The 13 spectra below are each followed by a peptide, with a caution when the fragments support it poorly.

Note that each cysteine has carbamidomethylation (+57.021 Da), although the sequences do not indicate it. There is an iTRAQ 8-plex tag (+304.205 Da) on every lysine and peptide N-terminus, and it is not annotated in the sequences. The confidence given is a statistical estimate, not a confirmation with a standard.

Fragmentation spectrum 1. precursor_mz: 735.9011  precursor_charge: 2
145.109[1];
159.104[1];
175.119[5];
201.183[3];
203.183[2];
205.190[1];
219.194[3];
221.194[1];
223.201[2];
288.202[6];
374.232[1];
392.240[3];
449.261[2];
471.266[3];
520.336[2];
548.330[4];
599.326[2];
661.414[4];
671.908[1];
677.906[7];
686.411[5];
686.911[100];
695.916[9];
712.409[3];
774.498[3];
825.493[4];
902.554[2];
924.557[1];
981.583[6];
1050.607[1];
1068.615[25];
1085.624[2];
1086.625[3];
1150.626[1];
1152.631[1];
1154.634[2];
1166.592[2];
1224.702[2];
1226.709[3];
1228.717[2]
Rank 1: S(+79.97)PQIP(+15.99)IFIR, probability 99%
Error: -5.0 ppm; Matched intensity: 59%; Measured neutral mass: 1469.788 Da
Interpreted peaks: 175.119 is y1+; 288.202 is y2+; 661.414 is y5+; 774.498 is y6+; 902.554 is y7+; 599.326 is b3-H3PO4+; 712.409 is b4-H3PO4+; 825.493 is b5-H3PO4+; 1085.624 is b7-H3PO4+; 1166.592 is b7-NH3+; 686.911 is prec-H3PO4++; 1086.625 is b7-H3PO4+ iso1

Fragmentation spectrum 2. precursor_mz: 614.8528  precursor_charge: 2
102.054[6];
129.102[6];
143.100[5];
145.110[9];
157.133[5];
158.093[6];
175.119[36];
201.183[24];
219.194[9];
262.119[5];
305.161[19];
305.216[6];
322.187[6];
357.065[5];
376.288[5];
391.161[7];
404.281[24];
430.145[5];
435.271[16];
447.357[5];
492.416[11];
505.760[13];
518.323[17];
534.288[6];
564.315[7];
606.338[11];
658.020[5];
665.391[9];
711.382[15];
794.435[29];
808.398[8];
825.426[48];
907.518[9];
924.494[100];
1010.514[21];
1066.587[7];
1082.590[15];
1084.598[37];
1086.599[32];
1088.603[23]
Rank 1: VNFEIFR, probability 99%
Error: -0.7 ppm; Matched intensity: 46%; Measured neutral mass: 1227.691 Da
Interpreted peaks: 175.119 is y1+; 322.187 is y2+; 435.271 is y3+; 564.315 is y4+; 711.382 is y5+; 825.426 is y6+; 404.281 is b1+; 518.323 is b2+; 665.391 is b3+; 794.435 is b4+; 907.518 is b5+; 158.093 is y1-NH3+; 305.161 is y2-NH3+; 808.398 is y6-NH3+; 376.288 is a1+; 606.338 is prec-NH3++; 262.119 is int. NF; 391.161 is int. NFE; 102.054 is Imm-E; 305.216 is whole tag

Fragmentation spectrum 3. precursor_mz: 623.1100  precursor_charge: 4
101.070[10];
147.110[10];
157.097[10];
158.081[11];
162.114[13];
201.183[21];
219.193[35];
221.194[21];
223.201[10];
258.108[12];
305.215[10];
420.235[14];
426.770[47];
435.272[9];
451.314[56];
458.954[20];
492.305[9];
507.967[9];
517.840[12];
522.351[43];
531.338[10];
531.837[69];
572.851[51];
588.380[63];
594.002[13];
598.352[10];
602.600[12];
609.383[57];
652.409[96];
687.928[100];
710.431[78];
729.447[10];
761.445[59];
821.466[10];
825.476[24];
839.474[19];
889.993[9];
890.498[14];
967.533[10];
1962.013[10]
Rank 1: DKPILQAM(+15.99)QETSAK at M+1, probability 99%
Matched intensity: 72%; Measured neutral mass: 2488.411 Da (M+1 peak)
Interpreted peaks: 451.314 is y1+; 522.351 is y2+; 609.383 is y3+; 710.431 is y4+; 839.474 is y5+; 967.533 is y6+; 420.235 is b1+; 426.770 is b2++; 531.837 is b4++; 588.380 is b5++; 652.409 is b6++; 687.928 is b7++; 761.445 is b8++; 825.476 is b9++; 889.993 is b10++; 821.466 is y5-H2O+; 258.108 is int. QE; 101.070 is Imm-Q; 305.215 is whole tag; 890.498 is b10++ iso1

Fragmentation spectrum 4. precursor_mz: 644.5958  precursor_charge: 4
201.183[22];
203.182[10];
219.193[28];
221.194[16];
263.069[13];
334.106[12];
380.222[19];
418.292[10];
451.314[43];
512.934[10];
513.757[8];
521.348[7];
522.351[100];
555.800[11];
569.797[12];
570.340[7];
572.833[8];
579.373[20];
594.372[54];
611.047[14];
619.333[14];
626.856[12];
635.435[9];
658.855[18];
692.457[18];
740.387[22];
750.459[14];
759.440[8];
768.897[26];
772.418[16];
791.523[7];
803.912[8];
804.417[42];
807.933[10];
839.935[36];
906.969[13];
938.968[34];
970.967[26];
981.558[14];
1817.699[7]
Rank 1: LM(+15.99)M(+15.99)KGDYGAAM(+15.99)DIAK, probability 99%
Error: -3.2 ppm; Matched intensity: 49%; Measured neutral mass: 2574.354 Da
Interpreted peaks: 451.314 is y1+; 522.351 is y2+; 635.435 is y3+; 750.459 is y4+; 418.292 is b1+; 572.833 is b4++; 658.855 is b6++; 740.387 is b7++; 768.897 is b8++; 804.417 is b9++; 839.935 is b10++; 970.967 is b12++; 263.069 is int. M(+15.99)D; 334.106 is int. AM(+15.99)D

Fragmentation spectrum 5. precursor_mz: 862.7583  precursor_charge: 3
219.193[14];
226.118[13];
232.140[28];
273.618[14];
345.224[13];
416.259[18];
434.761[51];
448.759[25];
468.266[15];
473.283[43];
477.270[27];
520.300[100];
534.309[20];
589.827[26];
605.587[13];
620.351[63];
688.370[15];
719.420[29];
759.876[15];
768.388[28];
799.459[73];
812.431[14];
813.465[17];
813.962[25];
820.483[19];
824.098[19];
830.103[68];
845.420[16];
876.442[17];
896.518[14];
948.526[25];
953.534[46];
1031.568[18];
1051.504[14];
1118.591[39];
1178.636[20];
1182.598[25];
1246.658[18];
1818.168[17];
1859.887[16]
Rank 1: SQPLS(+79.97)PGPQQSM(+15.99)QTVFGAIGR, probability 98%
Error: -3.3 ppm; Matched intensity: 66%; Measured neutral mass: 2585.253 Da
Interpreted peaks: 232.140 is y2+; 345.224 is y3+; 416.259 is y4+; 473.283 is y5+; 620.351 is y6+; 719.420 is y7+; 948.526 is y9+; 1182.598 is y11+; 768.388 is y14++; 845.420 is y16++; 520.300 is b2+; 1051.504 is b7+; 1031.568 is y10-CH4SO+; 1118.591 is y11-CH4SO+; 1246.658 is y12-CH4SO+; 759.876 is y14-NH3++; 799.459 is b5-H3PO4+; 896.518 is b6-H3PO4+; 953.534 is b7-H3PO4+; 1178.636 is b9-H3PO4+; 830.103 is prec-H3PO4+++; 226.118 is int. QP

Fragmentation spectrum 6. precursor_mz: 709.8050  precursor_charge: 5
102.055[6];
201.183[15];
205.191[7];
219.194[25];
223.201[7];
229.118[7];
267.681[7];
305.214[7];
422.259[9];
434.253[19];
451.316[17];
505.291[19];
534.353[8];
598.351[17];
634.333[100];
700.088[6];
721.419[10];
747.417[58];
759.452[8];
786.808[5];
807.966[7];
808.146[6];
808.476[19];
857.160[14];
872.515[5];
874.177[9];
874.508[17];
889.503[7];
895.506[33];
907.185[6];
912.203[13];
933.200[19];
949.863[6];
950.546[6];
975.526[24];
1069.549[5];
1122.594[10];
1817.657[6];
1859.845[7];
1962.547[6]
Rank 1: EAEIIDFFLKDKLQDEVM(+15.99)K at M+1, probability 99%
Matched intensity: 70%; Measured neutral mass: 3543.989 Da (M+1 peak)
Interpreted peaks: 451.316 is y1+; 598.351 is y2+; 1069.549 is y6+; 807.966 is y8++; 721.419 is y10+++; 808.146 is y12+++; 857.160 is y13+++; 895.506 is y14+++; 933.200 is y15+++; 434.253 is b1+; 505.291 is b2+; 634.333 is b3+; 747.417 is b4+; 975.526 is b6+; 1122.594 is b7+; 949.863 is b16+++; 534.353 is y2-CH4SO+; 229.118 is int. ID; 808.476 is int. FLKD; 102.055 is Imm-E; 305.214 is whole tag

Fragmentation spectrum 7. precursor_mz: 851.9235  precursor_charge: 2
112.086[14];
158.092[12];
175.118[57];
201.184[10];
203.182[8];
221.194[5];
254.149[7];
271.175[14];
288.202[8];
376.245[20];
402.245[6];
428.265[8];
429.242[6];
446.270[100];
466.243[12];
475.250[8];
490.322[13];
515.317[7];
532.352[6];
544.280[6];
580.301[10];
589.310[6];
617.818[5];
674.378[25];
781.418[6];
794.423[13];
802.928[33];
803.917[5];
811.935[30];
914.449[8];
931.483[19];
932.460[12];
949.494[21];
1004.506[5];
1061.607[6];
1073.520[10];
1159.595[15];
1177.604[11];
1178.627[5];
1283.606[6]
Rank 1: ARS(+79.97)TNDLDGTLR, probability 90%; else ARST(+79.97)NDLDGTLR, probability 5%
Error: -1.7 ppm; Matched intensity: 69%; Measured neutral mass: 1701.832 Da
Interpreted peaks for the leading candidate: 175.118 is y1+; 288.202 is y2+; 446.270 is y4+; 674.378 is y6+; 1004.506 is y9+; 376.245 is b1+; 532.352 is b2+; 914.449 is b5+; 158.092 is y1-NH3+; 271.175 is y2-NH3+; 428.265 is y4-H2O+; 429.242 is y4-NH3+; 544.280 is y5-NH3+; 1073.520 is y10-H3PO4+; 515.317 is b2-NH3+; 931.483 is b6-H3PO4+; 466.243 is b6-H3PO4++; 1159.595 is b8-H3PO4+; 580.301 is b8-H3PO4++; 802.928 is prec-H3PO4++; 112.086 is Imm-R-NH3

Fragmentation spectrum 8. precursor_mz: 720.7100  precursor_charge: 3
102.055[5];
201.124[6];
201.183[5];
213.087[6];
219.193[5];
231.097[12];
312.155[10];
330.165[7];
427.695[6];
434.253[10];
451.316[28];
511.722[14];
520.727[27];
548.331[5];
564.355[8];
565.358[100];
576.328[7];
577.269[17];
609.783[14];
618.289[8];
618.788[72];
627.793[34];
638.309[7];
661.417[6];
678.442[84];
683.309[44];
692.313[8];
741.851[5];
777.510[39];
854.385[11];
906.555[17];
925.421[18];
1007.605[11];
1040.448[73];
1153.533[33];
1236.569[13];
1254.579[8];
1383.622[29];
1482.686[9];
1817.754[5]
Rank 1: EGM(+15.99)TDADLTEVINK, probability 99%
Error: -7.4 ppm; Matched intensity: 66%; Measured neutral mass: 2159.108 Da
Interpreted peaks: 451.316 is y1+; 565.358 is y2+; 678.442 is y3+; 777.510 is y4+; 906.555 is y5+; 1007.605 is y6+; 434.253 is b1+; 638.309 is b3+; 854.385 is b5+; 925.421 is b6+; 1040.448 is b7+; 1153.533 is b8+; 1254.579 is b9+; 1383.622 is b10+; 1482.686 is b11+; 548.331 is y2-NH3+; 661.417 is y3-NH3+; 1236.569 is b9-H2O+; 213.087 is int. TE-H2O; 231.097 is int. TE; 312.155 is int. DLT-H2O; 330.165 is int. DLT; 102.055 is Imm-E

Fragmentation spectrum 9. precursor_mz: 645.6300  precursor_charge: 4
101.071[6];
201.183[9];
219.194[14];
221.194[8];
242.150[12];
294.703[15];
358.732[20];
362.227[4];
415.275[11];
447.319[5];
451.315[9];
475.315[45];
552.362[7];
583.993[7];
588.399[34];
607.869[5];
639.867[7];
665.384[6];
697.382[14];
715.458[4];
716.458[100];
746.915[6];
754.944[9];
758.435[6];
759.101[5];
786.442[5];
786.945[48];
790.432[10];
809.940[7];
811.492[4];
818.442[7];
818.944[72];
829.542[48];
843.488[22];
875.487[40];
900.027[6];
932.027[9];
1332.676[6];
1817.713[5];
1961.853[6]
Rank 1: GILQILGSVDKM(+15.99)M(+15.99)TK at M+1, probability 99%
Matched intensity: 80%; Measured neutral mass: 2578.491 Da (M+1 peak)
Interpreted peaks: 451.315 is y1+; 552.362 is y2+; 639.867 is y5++; 697.382 is y6++; 746.915 is y7++; 790.432 is y8++; 818.944 is y9++; 875.487 is y10++; 583.993 is y10+++; 932.027 is y11++; 475.315 is b2+; 588.399 is b3+; 716.458 is b4+; 829.542 is b5+; 607.869 is y5-CH4SO++; 665.384 is y6-CH4SO++; 758.435 is y8-CH4SO++; 786.945 is y9-CH4SO++; 809.940 is y9-H2O++; 843.488 is y10-CH4SO++; 900.027 is y11-CH4SO++; 447.319 is a2+; 242.150 is int. LQ; 101.071 is Imm-Q

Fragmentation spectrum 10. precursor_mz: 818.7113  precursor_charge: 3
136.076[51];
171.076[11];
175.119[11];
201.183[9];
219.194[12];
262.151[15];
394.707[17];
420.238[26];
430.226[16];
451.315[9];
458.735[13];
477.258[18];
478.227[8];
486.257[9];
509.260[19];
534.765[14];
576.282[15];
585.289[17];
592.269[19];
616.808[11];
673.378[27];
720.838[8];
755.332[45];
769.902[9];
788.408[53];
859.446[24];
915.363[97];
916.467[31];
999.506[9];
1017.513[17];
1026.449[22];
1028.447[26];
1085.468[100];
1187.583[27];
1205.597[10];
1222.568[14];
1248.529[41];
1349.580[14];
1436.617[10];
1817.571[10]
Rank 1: DGPVDAGTSTYGICYNSESR at M+1, probability 99%
Matched intensity: 74%; Measured neutral mass: 2453.112 Da (M+1 peak)
Interpreted peaks: 175.119 is y1+; 262.151 is y2+; 478.227 is y4+; 592.269 is y5+; 755.332 is y6+; 915.363 is y7+; 1028.447 is y8+; 1085.468 is y9+; 1248.529 is y10+; 1349.580 is y11+; 1436.617 is y12+; 420.238 is b1+; 477.258 is b2+; 673.378 is b4+; 788.408 is b5+; 859.446 is b6+; 916.467 is b7+; 1017.513 is b8+; 1205.597 is b10+; 999.506 is b8-H2O+; 1187.583 is b10-H2O+; 136.076 is Imm-Y

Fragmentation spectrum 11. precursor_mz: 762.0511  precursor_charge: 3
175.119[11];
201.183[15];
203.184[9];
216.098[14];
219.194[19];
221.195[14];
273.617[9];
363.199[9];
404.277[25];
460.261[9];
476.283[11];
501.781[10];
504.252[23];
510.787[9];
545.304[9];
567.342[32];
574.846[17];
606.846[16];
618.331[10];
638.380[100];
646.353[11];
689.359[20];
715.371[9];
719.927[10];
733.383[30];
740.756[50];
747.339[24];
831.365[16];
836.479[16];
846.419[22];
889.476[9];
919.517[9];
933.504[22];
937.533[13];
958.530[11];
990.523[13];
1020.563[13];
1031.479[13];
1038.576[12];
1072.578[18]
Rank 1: VYAPTTTNTSLSTS(+79.97)LSTR, probability 95%
Error: +0.5 ppm; Matched intensity: 52%; Measured neutral mass: 2283.131 Da
Interpreted peaks: 175.119 is y1+; 363.199 is y3+; 476.283 is y4+; 831.365 is y7+; 1031.479 is y9+; 404.277 is b1+; 567.342 is b2+; 638.380 is b3+; 836.479 is b5+; 937.533 is b6+; 1038.576 is b7+; 545.304 is y5-H3PO4+; 646.353 is y6-H3PO4+; 733.383 is y7-H3PO4+; 933.504 is y9-H3PO4+; 919.517 is b6-H2O+; 1020.563 is b7-H2O+; 216.098 is int. TN

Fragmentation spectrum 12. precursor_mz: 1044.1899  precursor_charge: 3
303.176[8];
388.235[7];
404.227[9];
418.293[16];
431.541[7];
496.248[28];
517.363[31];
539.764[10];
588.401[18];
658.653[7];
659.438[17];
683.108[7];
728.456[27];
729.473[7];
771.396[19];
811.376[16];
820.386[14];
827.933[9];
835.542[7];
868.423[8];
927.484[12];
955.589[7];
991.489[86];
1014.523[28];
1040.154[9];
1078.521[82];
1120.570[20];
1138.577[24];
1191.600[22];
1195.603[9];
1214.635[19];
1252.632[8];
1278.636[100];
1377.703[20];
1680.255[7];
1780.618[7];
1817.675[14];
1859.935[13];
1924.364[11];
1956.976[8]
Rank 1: unidentified
Measured neutral mass: 3129.548 Da

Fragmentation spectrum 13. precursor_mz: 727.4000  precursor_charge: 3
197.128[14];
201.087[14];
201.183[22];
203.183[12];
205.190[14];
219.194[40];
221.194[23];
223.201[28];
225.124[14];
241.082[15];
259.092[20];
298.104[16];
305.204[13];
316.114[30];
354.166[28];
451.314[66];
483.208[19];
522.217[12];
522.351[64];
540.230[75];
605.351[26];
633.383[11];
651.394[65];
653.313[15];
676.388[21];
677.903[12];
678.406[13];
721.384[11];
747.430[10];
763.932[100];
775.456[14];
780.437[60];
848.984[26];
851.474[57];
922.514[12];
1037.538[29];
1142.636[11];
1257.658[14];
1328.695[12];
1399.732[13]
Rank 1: YQDDAKAEEAK, probability 99%
Error: -4.9 ppm; Matched intensity: 33%; Measured neutral mass: 2179.178 Da
Interpreted peaks: 451.314 is y1+; 522.351 is y2+; 651.394 is y3+; 780.437 is y4+; 851.474 is y5+; 677.903 is y7++; 633.383 is y3-H2O+; 678.406 is y7++ iso1

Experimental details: Species: Phaeodactylum tricornutum. Instrument = LTQ Orbitrap Velos.